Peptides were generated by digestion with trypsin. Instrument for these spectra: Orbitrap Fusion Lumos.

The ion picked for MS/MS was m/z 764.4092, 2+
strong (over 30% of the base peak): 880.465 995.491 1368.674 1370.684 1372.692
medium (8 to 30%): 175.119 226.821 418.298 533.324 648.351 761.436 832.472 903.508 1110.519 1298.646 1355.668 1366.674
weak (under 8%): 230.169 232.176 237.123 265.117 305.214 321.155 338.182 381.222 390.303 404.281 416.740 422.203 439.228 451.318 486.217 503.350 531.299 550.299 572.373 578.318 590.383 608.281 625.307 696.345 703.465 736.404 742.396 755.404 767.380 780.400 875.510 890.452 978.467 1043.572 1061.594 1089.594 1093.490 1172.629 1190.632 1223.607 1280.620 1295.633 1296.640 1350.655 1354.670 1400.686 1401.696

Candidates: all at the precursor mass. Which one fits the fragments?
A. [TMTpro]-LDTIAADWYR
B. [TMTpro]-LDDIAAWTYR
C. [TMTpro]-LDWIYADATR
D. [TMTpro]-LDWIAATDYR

Option B.

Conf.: almost certain, 99%
Ions assigned: 175.12: y1, 338.18: y2, 439.23: y3, 625.31: y4, 696.35: y5, 767.38: y6, 880.47: y7, 995.49: y8, 1110.52: y9, 418.30: b1, 533.32: b2, 648.35: b3, 761.44: b4, 832.47: b5, 903.51: b6, 1089.59: b7, 1190.63: b8, 321.16: y2-NH3, 422.20: y3-NH3, 608.28: y4-NH3, 978.47: y8-NH3, 1093.49: y9-NH3, 1172.63: b8-H2O, 390.30: a1, 875.51: a6, 1061.59: a7, 755.40: parent-H2O++, 237.12: internal TY-CO, 265.12: internal TY, 305.21: cleaved tag